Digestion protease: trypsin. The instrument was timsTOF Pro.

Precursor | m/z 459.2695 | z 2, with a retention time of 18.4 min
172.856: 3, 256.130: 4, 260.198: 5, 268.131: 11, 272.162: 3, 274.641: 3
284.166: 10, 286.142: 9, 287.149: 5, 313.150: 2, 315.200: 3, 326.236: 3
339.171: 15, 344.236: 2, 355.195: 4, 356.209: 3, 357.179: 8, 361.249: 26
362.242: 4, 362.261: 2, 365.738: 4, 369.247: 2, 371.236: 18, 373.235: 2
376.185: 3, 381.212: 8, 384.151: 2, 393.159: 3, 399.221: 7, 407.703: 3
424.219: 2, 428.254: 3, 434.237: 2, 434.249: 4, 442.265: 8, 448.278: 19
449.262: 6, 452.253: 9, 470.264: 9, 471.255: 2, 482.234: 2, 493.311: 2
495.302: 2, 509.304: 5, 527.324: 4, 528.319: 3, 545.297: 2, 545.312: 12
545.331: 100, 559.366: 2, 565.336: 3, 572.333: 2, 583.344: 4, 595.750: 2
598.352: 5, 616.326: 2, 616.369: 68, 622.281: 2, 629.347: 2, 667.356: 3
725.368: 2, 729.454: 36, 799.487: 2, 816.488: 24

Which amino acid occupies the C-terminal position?
The residue is lysine (K).

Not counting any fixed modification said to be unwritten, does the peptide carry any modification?
Nope.

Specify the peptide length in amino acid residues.
It has 9 residues.

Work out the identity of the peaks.
| m/z | ion |
|---|---|
| 545.331 | y5 |
| 616.369 | y6 |
| 729.454 | y7 |
| 361.249 | y3 |
| 816.488 | y8 |
| 448.278 | y4 |
| 268.131 | int. PST-H2O |
| 286.142 | int. PST |
| 452.253 | b5-H2O |
| 470.264 | b5 |
| 357.179 | int. APST |
| 442.265 | a5 |
| 260.198 | y2 |
| 527.324 | y5-H2O |
| 355.195 | b4-H2O |
| 256.130 | int. APS |
| 272.162 | int. SLA |

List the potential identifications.
TSLAPSTIK (0.99)

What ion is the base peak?
The signal at m/z 545.331 corresponds to y5, namely the last 5 residues (PSTIK), charge 1+.